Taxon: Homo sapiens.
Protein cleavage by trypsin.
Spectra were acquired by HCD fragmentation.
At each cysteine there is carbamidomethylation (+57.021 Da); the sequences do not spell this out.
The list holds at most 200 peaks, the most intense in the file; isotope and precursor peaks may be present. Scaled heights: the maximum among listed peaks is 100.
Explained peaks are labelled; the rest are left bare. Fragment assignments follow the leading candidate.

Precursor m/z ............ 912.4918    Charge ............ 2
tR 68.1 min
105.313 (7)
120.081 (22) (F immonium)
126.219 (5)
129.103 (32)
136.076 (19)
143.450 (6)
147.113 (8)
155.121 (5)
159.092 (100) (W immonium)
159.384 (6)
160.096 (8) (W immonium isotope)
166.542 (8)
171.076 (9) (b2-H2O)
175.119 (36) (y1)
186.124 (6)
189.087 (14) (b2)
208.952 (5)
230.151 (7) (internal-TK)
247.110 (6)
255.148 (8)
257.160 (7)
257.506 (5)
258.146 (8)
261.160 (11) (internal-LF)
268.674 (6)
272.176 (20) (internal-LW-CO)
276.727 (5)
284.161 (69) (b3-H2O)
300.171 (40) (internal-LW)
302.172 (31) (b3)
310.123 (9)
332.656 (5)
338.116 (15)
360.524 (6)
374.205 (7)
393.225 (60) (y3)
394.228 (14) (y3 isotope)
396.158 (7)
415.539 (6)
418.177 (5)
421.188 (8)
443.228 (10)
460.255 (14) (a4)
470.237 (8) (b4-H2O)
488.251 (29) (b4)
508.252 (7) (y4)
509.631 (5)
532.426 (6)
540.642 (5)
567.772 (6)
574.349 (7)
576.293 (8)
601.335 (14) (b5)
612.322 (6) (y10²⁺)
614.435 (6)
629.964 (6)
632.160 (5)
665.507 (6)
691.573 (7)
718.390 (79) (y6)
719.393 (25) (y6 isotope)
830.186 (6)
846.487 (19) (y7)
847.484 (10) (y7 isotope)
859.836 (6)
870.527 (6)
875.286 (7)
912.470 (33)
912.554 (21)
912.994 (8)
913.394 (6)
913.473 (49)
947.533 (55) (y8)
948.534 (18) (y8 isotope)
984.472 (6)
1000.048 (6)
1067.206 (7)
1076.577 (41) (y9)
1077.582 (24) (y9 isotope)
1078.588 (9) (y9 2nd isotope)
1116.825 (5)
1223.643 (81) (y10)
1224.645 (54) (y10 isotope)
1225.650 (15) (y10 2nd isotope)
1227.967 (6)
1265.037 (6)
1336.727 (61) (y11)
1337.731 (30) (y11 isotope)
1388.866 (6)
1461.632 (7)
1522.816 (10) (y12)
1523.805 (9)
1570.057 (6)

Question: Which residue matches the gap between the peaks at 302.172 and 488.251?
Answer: gap=186.079; residue=tryptophan (W); residue mass=186.079

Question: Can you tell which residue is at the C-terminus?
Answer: R, that is, arginine.

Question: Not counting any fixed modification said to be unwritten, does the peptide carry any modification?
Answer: None to report.

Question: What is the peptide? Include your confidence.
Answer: STLWLFETKPLDAFR
Confidence: 0.99